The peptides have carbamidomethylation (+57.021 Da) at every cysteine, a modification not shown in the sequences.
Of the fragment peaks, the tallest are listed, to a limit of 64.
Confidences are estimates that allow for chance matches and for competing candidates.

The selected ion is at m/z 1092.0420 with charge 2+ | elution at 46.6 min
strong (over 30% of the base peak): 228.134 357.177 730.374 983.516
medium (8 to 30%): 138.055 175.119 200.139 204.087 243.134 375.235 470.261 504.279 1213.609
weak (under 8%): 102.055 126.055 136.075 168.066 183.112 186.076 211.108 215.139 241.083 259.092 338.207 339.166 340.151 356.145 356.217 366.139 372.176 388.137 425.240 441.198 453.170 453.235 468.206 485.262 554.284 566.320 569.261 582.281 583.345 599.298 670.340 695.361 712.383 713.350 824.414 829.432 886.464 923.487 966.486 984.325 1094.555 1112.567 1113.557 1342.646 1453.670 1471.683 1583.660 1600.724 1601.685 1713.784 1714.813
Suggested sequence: NLELLEEETEPGVPEESLR 99%
Calculated monoisotopic mass: 2182.0641 Da
Intensity explained: 81%
Backbone bonds with an ion: 15 of 18
From protein: Sterile alpha motif domain-containing protein 15 (SAMD15, Q9P1V8)
Location: 180-198
Species: Homo sapiens
Labelled peaks: 983.52 y9, 730.37 y6, 228.13 b2, 357.18 b3, 470.26 b4, 243.13 internal LE, 1213.61 y11, 200.14 a2, 504.28 y4, 375.24 y3, 175.12 y1, 1342.65 y12, 713.35 y6-NH3, 1471.68 y13, 1112.57 y10, 1600.72 y14, 356.22 internal LEL, 453.24 b4-NH3, 211.11 b2-NH3, 583.35 b5, 712.38 b6, 372.18 internal LEE, 102.06 Imm-E, 966.49 y9-NH3, 356.15 internal PEE, 886.46 y8, 829.43 y7, 566.32 b5-NH3, 259.09 internal EE, 338.21 internal LEL-H2O, 215.14 internal LE-CO, 485.26 internal ELLE, 1453.67 y13-H2O, 241.08 internal EE-H2O, 339.17 b3-H2O, 695.36 b6-NH3, 340.15 b3-NH3, 388.14 internal EEE, 1094.56 y10-H2O

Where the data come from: Organism of origin: Homo sapiens. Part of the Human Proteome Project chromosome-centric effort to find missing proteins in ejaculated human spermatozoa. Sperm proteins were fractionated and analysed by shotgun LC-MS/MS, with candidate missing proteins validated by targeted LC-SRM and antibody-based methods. Sample details: material: ejaculated spermatozoa. Digest: trypsin. MS/MS fragmentation: HCD.